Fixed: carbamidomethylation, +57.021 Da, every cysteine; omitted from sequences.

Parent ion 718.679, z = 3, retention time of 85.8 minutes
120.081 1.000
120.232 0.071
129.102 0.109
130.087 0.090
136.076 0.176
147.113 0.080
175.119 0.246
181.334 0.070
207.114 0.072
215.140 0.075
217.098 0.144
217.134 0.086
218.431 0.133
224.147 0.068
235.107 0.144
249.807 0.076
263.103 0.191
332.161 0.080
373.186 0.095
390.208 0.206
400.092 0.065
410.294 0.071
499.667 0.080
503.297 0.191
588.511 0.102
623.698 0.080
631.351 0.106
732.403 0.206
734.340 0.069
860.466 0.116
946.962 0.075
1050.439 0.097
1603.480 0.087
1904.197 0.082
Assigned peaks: {"y1 +R": 175.12, "y4 +GTG": 390.21, "y5 +I": 503.30, "y6 +Q": 631.35, "y7 +T": 732.40, "y8 +Q": 860.47, "b2 +FD": 263.10, "b9": 1050.44, "y4-NH3": 373.19, "a2": 235.11, "F immonium": 120.08}
Peptide call: FDSSVDRNEPFQTQIGTGR - 90%
Modifications: none; Elemental formula: C91H140N28O33; Calculated mass: 2153.0138 Da; Share of listed intensity explained: 56%; Bond coverage: 8 of 18; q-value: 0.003; Precursor neutral mass: 2153.015 Da; Order not shown by the fragments: F1-D2, S3-E9, P10-F11, G16-G18

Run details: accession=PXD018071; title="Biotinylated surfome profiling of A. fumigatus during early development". The sample analysed here came from Aspergillus fumigatus CEA10. Recorded for this sample: strain: CEA10; extract: SDS buffer extract. Peptides were produced with trypsin as the protease. Spectrometer: Q Exactive HF.